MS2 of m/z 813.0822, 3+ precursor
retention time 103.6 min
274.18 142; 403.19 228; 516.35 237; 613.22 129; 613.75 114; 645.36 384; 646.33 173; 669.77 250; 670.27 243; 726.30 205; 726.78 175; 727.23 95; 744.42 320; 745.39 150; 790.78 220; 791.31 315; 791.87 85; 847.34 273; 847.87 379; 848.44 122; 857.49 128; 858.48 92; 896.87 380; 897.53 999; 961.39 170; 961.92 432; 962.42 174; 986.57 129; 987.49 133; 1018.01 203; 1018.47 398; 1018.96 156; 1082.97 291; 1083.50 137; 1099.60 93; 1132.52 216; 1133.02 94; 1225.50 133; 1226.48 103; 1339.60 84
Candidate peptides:
- [+304.2071]-ADM[+15.9949]VDDEEILELVELEVR: secure, 99%
Mods: a TMTpro tag on the N-terminus and oxidation on M3
Theoretical neutral mass: 2436.2266 Da
Mass error: -0.8 ppm
Intensity explained: 59%
Bonds covered: 10 of 17
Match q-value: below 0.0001
Measured neutral mass: 2436.225 Da
Stretches of unproven order: A1-E8
Fragment assignments:
  274.18 y2+ +VR
  403.19 y3+ +E
  516.35 y4+ +L
  645.36 y5+ +E
  744.42 y6+ +V
  857.49 y7+ +L
  986.57 y8+ +E
  1099.60 y9+ +L
  1225.50 b8+
  613.22 b8++
  669.77 b9++ +I
  726.30 b10++ +L
  791.31 b11++ +E
  847.87 b12++ +L
  896.87 b13++ +V
  961.92 b14++ +E
  1018.47 b15++ +L
  1082.97 b16++ +E
  1132.52 b17++ +V
  646.33 y5+ iso1
  745.39 y6+ iso1
  1226.48 b8+ iso1

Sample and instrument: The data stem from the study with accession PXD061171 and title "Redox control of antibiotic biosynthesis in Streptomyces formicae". Origin (species): Streptomyces formicae. Recorded for this sample: material: whole-cell biomass; medium: SFM agar; time: 5 days growth. Peptides were produced with trypsin as the protease. Spectra were acquired by CID fragmentation; the instrument was Orbitrap Eclipse. The fragment scans are low resolution (about ±0.5 m/z).